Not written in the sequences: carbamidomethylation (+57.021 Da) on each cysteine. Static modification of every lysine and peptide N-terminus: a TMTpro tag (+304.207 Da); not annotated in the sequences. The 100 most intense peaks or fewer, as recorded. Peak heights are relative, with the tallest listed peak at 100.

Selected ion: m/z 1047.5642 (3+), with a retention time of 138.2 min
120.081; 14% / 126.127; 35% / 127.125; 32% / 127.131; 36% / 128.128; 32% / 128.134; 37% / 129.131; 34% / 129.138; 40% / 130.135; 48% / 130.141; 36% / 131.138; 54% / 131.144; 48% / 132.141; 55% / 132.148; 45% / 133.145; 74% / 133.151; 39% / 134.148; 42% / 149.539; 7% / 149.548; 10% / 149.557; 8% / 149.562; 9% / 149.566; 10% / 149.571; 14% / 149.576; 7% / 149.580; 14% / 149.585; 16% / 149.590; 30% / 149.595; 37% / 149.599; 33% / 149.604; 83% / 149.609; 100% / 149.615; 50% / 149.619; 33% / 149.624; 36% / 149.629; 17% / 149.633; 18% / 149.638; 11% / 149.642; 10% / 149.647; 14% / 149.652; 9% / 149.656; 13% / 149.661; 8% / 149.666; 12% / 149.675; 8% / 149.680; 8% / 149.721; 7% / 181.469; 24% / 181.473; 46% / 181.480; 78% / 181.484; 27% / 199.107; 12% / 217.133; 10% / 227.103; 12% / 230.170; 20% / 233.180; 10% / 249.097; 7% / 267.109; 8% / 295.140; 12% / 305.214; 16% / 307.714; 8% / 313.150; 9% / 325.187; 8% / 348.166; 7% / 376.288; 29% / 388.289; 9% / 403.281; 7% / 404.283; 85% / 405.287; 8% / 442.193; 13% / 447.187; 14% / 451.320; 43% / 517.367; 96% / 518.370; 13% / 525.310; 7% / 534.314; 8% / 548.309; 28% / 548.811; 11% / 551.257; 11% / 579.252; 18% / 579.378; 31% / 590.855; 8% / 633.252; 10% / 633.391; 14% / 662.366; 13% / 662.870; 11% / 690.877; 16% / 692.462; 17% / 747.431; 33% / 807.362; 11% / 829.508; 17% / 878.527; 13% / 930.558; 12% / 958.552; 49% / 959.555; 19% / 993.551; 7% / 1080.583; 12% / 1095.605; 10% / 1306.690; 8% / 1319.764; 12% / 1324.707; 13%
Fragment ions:
- imm F, 120.081
- tag reporter, 126.127
- tag reporter, 127.125
- tag reporter, 127.131
- tag reporter, 128.128
- tag reporter, 128.134
- tag reporter, 129.131
- tag reporter, 129.138
- tag reporter, 130.135
- tag reporter, 130.141
- tag reporter, 131.138
- tag reporter, 131.144
- tag reporter, 132.141
- tag reporter, 132.148
- tag reporter, 133.145
- tag reporter, 133.151
- tag reporter, 134.148
- int. PSQ-H2O, 295.140
- intact tag, 305.214
- int. PSQ, 313.150
- a1, 376.288
- b1, 404.283
- b1 M+1, 405.287
- int. PSQE, 442.193
- int. PFSN(deam), 447.187
- y1, 451.320
- b2, 517.367
- b2 M+1, 518.370
- b7++, 548.309
- b7++ M+1, 548.811
- int. PSQEH, 579.252
- y2, 579.378
- int. PFSN(deam)GE, 633.252
- b9++, 662.366
- b9++ M+1, 662.870
- b10++, 690.877
- y3, 692.462
- b5, 829.508
- y5, 878.527
- a6, 930.558
- b6, 958.552
- b6 M+1, 959.555
- y6, 993.551
- y7, 1080.583
- b7, 1095.605
- b9-NH3, 1306.690
- y9, 1324.707
Top hit: VIPSQEHLDGPLPEPFSN(deam)GEIQK
Reliability: almost certain, 99%
Calculated monoisotopic mass: 3139.6687 Da
Precursor error: +0.7 ppm
Cleavages seen: 14 of 22
Species: Mus musculus
Observed mass: 3139.671 Da
Order not fixed by the main ion series: P3-Q5, L8-D9, P11-E14, P15-F16, G19-E20

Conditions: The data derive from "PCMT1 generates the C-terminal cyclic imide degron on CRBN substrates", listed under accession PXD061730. The study's record names Homo sapiens and Mus musculus. Conditions of this sample: run type: fraction series; material: hippocampus; tmt channels: wild type and Crbn knockout mice (4 each); fraction: 10. Proteolytic enzyme: trypsin. Tandem mass spectra were obtained on Orbitrap Eclipse by means of HCD fragmentation.